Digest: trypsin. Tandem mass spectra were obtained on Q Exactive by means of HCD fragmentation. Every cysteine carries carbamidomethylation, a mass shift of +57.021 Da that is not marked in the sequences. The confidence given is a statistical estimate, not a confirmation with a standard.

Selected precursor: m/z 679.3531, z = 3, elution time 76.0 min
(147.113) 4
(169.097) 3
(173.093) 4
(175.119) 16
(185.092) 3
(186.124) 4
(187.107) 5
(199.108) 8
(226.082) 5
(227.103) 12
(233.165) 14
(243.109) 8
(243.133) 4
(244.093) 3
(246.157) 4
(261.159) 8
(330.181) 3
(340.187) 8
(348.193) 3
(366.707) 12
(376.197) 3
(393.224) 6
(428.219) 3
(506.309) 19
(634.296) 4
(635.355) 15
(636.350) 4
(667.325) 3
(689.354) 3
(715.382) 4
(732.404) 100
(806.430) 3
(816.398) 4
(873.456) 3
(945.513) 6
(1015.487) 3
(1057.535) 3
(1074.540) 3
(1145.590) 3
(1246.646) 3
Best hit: IFSVNQTTAENVPELFAR (0.99)
Chemical formula: C91H142N24O29 | Calculated monoisotopic mass: 2035.0375 Da | Precursor mass error: +0.0 ppm | Matched intensity: 90% | Precursor neutral mass: 2035.037 Da | Order not shown by the fragments: I1-F2, V4-Q6, N11-V12
Ions assigned: 175.119 (y1 +R), 246.157 (y2 +A), 393.224 (y3 +F), 506.309 (y4 +L), 635.355 (y5 +E), 732.404 (y6 +P), 366.707 (y6 2+), 945.513 (y8 +NV), 1074.540 (y9 +E), 1145.590 (y10 +A), 1246.646 (y11 +T), 261.159 (b2 +IF), 348.193 (b3 +S), 689.354 (b6 +VNQ), 376.197 (y3-NH3), 715.382 (y6-NH3), 1057.535 (y9-NH3), 330.181 (b3-H2O), 873.456 (b8-H2O), 233.165 (a2), 169.097 (internal SV-H2O), 173.093 (internal TA), 187.107 (internal SV), 199.108 (internal PE-CO), 226.082 (internal EN-H2O), 227.103 (internal PE), 243.109 (internal NQ), 243.133 (internal EL), 244.093 (internal EN), 340.187 (internal PEL)